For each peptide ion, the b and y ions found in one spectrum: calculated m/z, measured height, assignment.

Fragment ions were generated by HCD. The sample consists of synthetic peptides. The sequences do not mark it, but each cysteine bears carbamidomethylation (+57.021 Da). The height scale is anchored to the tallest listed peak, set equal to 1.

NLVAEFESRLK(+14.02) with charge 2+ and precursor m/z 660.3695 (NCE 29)
1159.611   0.050 [b10]
1092.605   0.540 [y9]
1046.526   0.050 [b9]
993.536   1.000 [y8]
922.499   0.270 [y7]
793.457   0.260 [y6]
646.388   0.050 [y5]
603.348   0.120 [y10++]
546.806   0.350 [y9++]
527.282   0.040 [b5]
517.346   0.130 [y4]
497.272   0.150 [y8++]
398.240   0.040 [b4]
327.203   0.330 [b3]
228.134   0.510 [b2]
161.128   0.110 [y1]

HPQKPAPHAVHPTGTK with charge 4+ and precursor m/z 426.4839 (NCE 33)
1063.580   0.070 [b10]
810.447   0.350 [y8]
739.410   0.170 [y7]
670.875   0.080 [y13++]
659.362   0.090 [b6]
640.341   0.150 [y6]
606.828   0.170 [y12++]
600.823   0.060 [b11++]
532.293   0.300 [b10++]
522.783   0.400 [y10++]
503.282   0.760 [y5]
482.759   0.200 [b9++]
474.257   0.560 [y9++]
406.230   0.530 [y4]
370.208   0.060 [y7++]
348.858   0.080 [y10+++]
320.674   0.100 [y6++]
305.182   0.250 [y3]
252.145   0.740 [y5++]
248.160   0.100 [y2]
235.119   1.000 [b2]
147.113   0.290 [y1]

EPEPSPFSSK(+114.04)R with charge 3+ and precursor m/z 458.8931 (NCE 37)
922.474   0.120 [y7]
835.442   0.290 [y6]
738.389   0.450 [y5]
591.321   1.000 [y4]
540.230   0.070 [b5]
504.289   0.230 [y3]
461.741   0.020 [y7++]
418.225   0.200 [y6++]
417.257   0.050 [y2]
369.698   0.010 [y5++]
356.145   0.010 [b3]
227.103   0.090 [b2]
175.119   0.140 [y1]

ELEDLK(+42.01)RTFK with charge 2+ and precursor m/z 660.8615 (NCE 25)
1174.610   0.770 [b9]
1078.589   0.890 [y8]
1027.542   0.310 [b8]
949.547   0.660 [y7]
926.494   0.200 [b7]
834.520   0.600 [y6]
721.436   0.470 [y5]
596.340   0.790 [y9++]
587.809   0.170 [b9++]
551.330   0.330 [y4]
539.798   1.000 [y8++]
514.275   0.120 [b8++]
487.203   0.330 [b4]
475.277   0.380 [y7++]
417.763   0.440 [y6++]
395.229   0.180 [y3]
372.177   0.120 [b3]
294.181   0.290 [y2]
243.134   0.450 [b2]
147.113   0.460 [y1]

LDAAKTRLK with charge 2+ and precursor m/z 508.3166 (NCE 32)
902.542   0.270 [y8]
787.515   0.500 [y7]
756.436   0.060 [b7]
716.478   0.550 [y6]
645.441   0.600 [y5]
517.346   0.560 [y4]
499.287   0.530 [b5]
451.775   0.860 [y8++]
435.264   0.060 [b8++]
416.298   0.050 [y3]
394.261   1.000 [y7++]
378.722   0.030 [b7++]
371.193   0.060 [b4]
358.742   0.200 [y6++]
323.224   0.130 [y5++]
300.155   0.430 [b3]
260.197   0.060 [y2]
229.118   0.570 [b2]
147.113   0.560 [y1]

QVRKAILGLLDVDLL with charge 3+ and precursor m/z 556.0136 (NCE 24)
767.969   0.290 [b14++]
711.427   1.000 [b13++]
653.914   0.070 [b12++]
604.380   0.150 [b11++]
546.866   0.030 [b10++]
490.324   0.010 [b9++]
245.186   0.070 [y2]
132.102   0.210 [y1]

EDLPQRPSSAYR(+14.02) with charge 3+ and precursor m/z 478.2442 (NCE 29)
694.352   0.060 [y6]
652.341   0.050 [y11++]
597.299   0.010 [y5]
594.828   0.120 [y10++]
538.286   1.000 [y9++]
510.267   0.020 [y4]
489.759   0.190 [y8++]
425.730   0.080 [y7++]
423.235   0.010 [y3]
245.077   0.080 [b2]
189.135   0.030 [y1]

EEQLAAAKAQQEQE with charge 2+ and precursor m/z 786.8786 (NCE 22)
1314.665   0.010 [y12]
1297.638   0.280 [b12]
1186.606   0.150 [y11]
1168.596   0.210 [b11]
1073.522   0.550 [y10]
1040.537   0.270 [b10]
1002.485   0.670 [y9]
931.448   0.570 [y8]
912.479   0.150 [b9]
860.411   0.410 [y7]
841.441   0.080 [b8]
732.316   0.200 [y6]
722.357   0.020 [y13++]
713.346   1.000 [b7]
661.279   0.140 [y5]
657.836   0.410 [y12++]
649.323   0.280 [b12++]
642.309   0.430 [b6]
593.807   0.010 [y11++]
584.801   0.060 [b11++]
571.272   0.500 [b5]
533.220   0.300 [y4]
500.235   0.340 [b4]
405.162   0.250 [y3]
387.151   0.640 [b3]
276.119   0.560 [y2]
259.092   0.230 [b2]
148.060   0.070 [y1]

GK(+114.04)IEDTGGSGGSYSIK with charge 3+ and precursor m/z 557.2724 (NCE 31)
1128.517   0.030 [y12]
1013.490   0.030 [y11]
959.443   0.020 [b9]
912.442   0.270 [y10]
872.411   0.260 [b8]
855.421   0.320 [y9]
815.389   0.100 [b7]
798.399   0.310 [y8]
758.368   0.120 [b6]
711.367   1.000 [y7]
685.825   0.010 [y14++]
657.320   0.180 [b5]
654.346   0.490 [y6]
597.324   0.170 [y5]
542.293   0.100 [b4]
510.292   0.130 [y4]
507.249   0.120 [y11++]
480.225   0.030 [b9++]
456.725   0.010 [y10++]
436.709   0.180 [b8++]
428.214   0.040 [y9++]
413.251   0.180 [b3]
408.198   0.050 [b7++]
399.703   0.180 [y8++]
379.688   0.080 [b6++]
356.187   0.030 [y7++]
347.229   0.140 [y3]
327.676   0.010 [y6++]
300.167   0.240 [b2]
299.166   0.020 [y5++]
260.197   0.070 [y2]
147.113   0.170 [y1]

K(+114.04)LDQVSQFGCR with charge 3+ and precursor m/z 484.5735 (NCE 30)
913.474   0.040 [b7]
785.415   0.080 [b6]
754.330   0.420 [y6]
698.383   0.240 [b5]
667.298   0.550 [y5]
599.315   0.600 [b4]
539.240   1.000 [y4]
471.256   0.120 [b3]
393.211   0.110 [b6++]
392.171   0.480 [y3]
356.229   0.120 [b2]
335.150   0.070 [y2]
300.161   0.060 [b4++]
270.123   0.120 [y4++]
175.119   0.150 [y1]

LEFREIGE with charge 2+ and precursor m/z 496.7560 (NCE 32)
879.421   0.530 [y7]
845.452   0.110 [b7]
788.430   0.160 [b6]
750.378   1.000 [y6]
675.346   0.270 [b5]
603.310   0.140 [y5]
546.303   0.080 [b4]
338.177   0.020 [b5++]
243.134   0.210 [b2]
205.082   0.190 [y2]
148.060   0.170 [y1]

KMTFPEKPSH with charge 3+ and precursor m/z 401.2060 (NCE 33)
942.468   0.020 [y8]
841.420   0.050 [y7]
734.354   0.030 [b6]
694.352   0.420 [y6]
597.299   0.100 [y5]
537.258   0.110 [y9++]
508.259   0.160 [b4]
471.738   0.030 [y8++]
468.257   0.250 [y4]
421.214   0.210 [y7++]
361.190   0.070 [b3]
347.680   0.670 [y6++]
340.162   0.900 [y3]
299.153   0.020 [y5++]
260.143   0.060 [b2]
243.109   0.290 [y2]
234.632   0.040 [y4++]
170.584   0.030 [y3++]
156.077   1.000 [y1]

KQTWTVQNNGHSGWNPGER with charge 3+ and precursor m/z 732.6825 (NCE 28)
1452.636   0.020 [y13]
1324.578   0.060 [y12]
1210.535   0.040 [y11]
1157.570   0.070 [b10]
1100.548   0.020 [b9]
1096.492   0.100 [y10]
1039.470   0.110 [y9]
1034.473   0.370 [y18++]
1011.464   0.040 [b18++]
986.505   0.010 [b8]
970.443   1.000 [y17++]
919.919   0.390 [y16++]
902.411   0.640 [y8]
872.462   0.040 [b7]
869.906   0.130 [b15++]
826.880   0.450 [y15++]
815.379   0.370 [y7]
812.884   0.020 [b14++]
776.356   0.240 [y14++]
758.358   0.100 [y6]
744.404   0.100 [b6]
726.822   0.220 [y13++]
719.845   0.070 [b13++]
691.334   0.170 [b12++]
662.792   0.130 [y12++]
647.818   0.260 [b11++]
645.336   0.060 [b5]
605.771   0.060 [y11++]
579.289   0.010 [b10++]
572.279   0.190 [y5]
548.750   0.080 [y10++]
544.288   0.080 [b4]
520.239   0.130 [y9++]
458.236   0.320 [y4]
358.208   0.180 [b3]
257.161   0.210 [b2]
175.119   0.140 [y1]